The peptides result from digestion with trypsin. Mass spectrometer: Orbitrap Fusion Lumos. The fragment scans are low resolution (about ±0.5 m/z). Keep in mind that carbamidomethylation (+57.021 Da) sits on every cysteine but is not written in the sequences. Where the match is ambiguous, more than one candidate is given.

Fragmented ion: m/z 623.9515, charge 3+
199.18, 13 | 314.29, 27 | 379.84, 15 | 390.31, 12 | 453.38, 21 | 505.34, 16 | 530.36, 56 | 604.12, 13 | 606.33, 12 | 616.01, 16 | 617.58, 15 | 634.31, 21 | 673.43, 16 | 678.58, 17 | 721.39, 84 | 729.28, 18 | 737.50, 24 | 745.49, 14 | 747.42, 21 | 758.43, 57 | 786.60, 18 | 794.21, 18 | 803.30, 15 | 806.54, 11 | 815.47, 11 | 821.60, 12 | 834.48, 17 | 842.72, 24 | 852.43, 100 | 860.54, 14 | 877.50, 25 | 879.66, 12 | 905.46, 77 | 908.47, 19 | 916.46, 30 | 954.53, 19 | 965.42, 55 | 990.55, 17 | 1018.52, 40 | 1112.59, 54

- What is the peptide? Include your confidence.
  - RMGGQPMFIMSEDSQR, 99%

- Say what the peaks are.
  390.31 y3; 505.34 y4; 634.31 y5; 721.39 y6; 852.43 y7; 965.42 y8; 1112.59 y9; 530.36 b5; 314.29 b6^2; 758.43 b7; 379.84 b7^2; 905.46 b8; 453.38 b8^2; 1018.52 b9; 834.48 y7-H2O

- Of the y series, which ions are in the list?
  y3, y4, y5, y6, y7, y8 and y9.